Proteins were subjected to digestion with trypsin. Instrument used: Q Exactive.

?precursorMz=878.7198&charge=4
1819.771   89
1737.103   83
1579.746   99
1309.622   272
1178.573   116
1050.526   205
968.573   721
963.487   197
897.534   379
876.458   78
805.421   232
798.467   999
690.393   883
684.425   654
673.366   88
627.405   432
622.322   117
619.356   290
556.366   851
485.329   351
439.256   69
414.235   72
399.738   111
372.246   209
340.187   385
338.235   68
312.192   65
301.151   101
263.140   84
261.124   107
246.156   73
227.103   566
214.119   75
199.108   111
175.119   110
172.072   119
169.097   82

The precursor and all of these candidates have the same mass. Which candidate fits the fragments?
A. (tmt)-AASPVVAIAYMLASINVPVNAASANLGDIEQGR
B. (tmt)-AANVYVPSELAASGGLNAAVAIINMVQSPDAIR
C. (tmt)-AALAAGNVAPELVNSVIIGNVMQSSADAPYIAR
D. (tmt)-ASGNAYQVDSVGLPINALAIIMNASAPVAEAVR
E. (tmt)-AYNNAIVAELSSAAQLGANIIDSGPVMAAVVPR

Option C: (tmt)-AALAAGNVAPELVNSVIIGNVMQSSADAPYIAR.

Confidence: high
Interpreted peaks: 798.467 b7 | 690.393 y6 | 556.366 b4 | 968.573 b9 | 684.425 b6 | 227.103 internal-PE | 627.405 b5 | 340.187 internal-PEL | 897.534 b8 | 485.329 b3 | 619.356 y5 | 1309.622 y12 | 805.421 y7 | 372.246 b2 | 1050.526 y10 | 963.487 y9 | 172.072 internal-GN | 1178.573 y11 | 199.108 internal-PE-CO | 175.119 y1 | 261.124 internal-PY | 301.151 internal-VNS | 1579.746 y15 | 673.366 y6-NH3 | 169.097 internal-AP | 876.458 y8 | 214.119 internal-NV | 246.156 y2 | 414.235 internal-LVNS | 439.256 internal-PELV